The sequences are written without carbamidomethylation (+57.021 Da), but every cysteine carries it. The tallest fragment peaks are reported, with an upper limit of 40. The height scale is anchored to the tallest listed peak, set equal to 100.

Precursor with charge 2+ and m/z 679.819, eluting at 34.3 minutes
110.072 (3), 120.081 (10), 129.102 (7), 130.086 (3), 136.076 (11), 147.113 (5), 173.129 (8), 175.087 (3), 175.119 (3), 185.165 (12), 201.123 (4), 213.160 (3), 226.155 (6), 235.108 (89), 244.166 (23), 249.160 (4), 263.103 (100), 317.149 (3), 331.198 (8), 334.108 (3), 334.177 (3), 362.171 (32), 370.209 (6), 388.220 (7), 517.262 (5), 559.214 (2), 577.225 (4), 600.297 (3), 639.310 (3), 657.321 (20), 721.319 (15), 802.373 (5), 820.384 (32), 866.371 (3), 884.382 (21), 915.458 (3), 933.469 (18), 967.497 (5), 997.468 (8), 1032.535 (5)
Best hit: DFVIYGM[+15.9949]EGSPK, 99%
Formula: C61H91N13O20S; Theoretical neutral mass: 1357.6224 Da; Explained intensity: 90%; Measured neutral mass: 1357.623 Da; Stretches of unproven order: D1-F2, G6-M7
Ions assigned:
110.072 3 n/a
120.081 10 immonium F
129.102 7 y1-H2O
130.086 3 y1-NH3
136.076 11 immonium Y
147.113 5 y1
173.129 8 n/a
175.087 3 n/a
175.119 3 n/a
185.165 12 internal VI-CO
201.123 4 n/a
213.160 3 internal VI
226.155 6 y2-H2O
235.108 89 a2
244.166 23 y2
249.160 4 n/a
263.103 100 b2
317.149 3 n/a
331.198 8 y3
334.108 3 internal GM[+15.9949]E
334.177 3 a3
362.171 32 b3
370.209 6 y4-H2O
388.220 7 y4
517.262 5 y5
559.214 2 n/a
577.225 4 n/a
600.297 3 y6-CH4SO
639.310 3 n/a
657.321 20 y7-CH4SO
721.319 15 y7
802.373 5 n/a
820.384 32 y8-CH4SO
866.371 3 y8-H2O
884.382 21 y8
915.458 3 n/a
933.469 18 y9-CH4SO
967.497 5 n/a
997.468 8 y9
1032.535 5 y10-CH4SO

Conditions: The sample derives from Homo sapiens. The sample: material: ejaculated spermatozoa. The digest was prepared with trypsin. The method of fragmentation was HCD.